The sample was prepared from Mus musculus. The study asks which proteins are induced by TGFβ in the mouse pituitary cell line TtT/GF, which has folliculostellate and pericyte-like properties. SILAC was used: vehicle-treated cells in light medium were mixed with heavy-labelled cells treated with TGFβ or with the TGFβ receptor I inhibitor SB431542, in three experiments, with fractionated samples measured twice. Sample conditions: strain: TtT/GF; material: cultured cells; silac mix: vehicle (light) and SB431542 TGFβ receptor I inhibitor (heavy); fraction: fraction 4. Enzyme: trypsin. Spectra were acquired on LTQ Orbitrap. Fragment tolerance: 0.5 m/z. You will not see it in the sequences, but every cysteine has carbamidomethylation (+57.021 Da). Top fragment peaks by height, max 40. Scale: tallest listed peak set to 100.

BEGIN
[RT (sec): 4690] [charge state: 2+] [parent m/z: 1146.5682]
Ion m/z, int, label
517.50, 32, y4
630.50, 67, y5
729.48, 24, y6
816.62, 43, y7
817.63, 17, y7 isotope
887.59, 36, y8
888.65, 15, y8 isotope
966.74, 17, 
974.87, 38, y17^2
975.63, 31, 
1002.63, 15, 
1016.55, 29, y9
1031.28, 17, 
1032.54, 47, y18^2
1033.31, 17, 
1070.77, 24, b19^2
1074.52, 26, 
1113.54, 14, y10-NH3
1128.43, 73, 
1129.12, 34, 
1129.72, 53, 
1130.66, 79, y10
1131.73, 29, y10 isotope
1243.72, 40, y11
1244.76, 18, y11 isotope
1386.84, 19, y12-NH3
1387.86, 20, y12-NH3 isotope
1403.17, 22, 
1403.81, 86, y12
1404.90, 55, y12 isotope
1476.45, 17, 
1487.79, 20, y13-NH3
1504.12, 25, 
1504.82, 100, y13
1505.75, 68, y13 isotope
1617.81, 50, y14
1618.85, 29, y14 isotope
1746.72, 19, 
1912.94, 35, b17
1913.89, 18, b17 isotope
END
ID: VEDMAELTCLNEASVLHNLK(+6)
ID confidence: 0.99
Lower-ranked matches: none
Calculated mass: 2291.1233 Da
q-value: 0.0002
Neutral mass: 2291.122 Da